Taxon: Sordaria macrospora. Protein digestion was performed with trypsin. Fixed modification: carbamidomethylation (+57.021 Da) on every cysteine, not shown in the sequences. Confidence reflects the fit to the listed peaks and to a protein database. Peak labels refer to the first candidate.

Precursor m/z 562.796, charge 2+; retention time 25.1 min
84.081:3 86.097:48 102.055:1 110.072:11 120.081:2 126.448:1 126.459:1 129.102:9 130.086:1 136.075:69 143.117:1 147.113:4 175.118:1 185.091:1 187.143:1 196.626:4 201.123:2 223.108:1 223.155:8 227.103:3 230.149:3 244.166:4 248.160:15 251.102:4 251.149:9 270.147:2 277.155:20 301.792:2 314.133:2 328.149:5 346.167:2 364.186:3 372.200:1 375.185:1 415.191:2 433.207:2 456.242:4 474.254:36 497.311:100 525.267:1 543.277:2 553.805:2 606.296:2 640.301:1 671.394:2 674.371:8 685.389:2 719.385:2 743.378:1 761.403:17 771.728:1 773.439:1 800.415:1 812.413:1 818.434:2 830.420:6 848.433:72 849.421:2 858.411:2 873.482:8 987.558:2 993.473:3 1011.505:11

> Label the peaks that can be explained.
m/z 147.113: y1
m/z 248.160: y2
m/z 474.254: y4
m/z 674.371: y6
m/z 761.403: y7
m/z 848.433: y8
m/z 1011.505: y9
m/z 277.155: b2
m/z 364.186: b3
m/z 129.102: y1-H2O
m/z 130.086: y1-NH3
m/z 230.149: y2-H2O
m/z 456.242: y4-H2O
m/z 543.277: y5-H2O
m/z 372.200: y7-H2O++
m/z 830.420: y8-H2O
m/z 433.207: b4-H2O
m/z 185.091: internal SP
m/z 201.123: internal SL
m/z 223.108: internal YS-CO
m/z 227.103: internal PE
m/z 251.102: internal YS
m/z 314.133: internal SPE
m/z 328.149: internal PET
m/z 375.185: internal SSLS
m/z 84.081: imm(K-NH3)
m/z 86.097: imm(L/I)
m/z 102.055: imm(E)
m/z 136.075: imm(Y)

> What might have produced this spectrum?
1. LYSSLSPETK: 0.99

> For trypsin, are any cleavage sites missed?
Missed cleavages: none.

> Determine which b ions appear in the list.
b2 and b3.

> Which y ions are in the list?
y1, y2, y4, y6, y7, y8 and y9.